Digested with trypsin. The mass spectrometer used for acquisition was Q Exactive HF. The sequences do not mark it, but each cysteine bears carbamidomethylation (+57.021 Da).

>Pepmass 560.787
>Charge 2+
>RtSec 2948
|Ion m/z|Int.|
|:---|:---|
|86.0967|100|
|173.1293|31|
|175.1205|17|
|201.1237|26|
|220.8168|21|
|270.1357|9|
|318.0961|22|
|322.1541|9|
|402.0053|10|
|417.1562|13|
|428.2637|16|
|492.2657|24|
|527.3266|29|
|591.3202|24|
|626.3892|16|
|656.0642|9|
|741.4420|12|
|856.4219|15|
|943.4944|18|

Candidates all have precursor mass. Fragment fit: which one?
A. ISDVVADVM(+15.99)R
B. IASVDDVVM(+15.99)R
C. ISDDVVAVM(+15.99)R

C

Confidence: 0.99
Labelled peaks: {"Imm-L/I": 86.10, "a2": 173.13, "y1": 175.12, "b2": 201.12, "SDD internal": 318.10, "y2": 322.15, "y4-64": 428.26, "y4": 492.27, "y5": 591.32}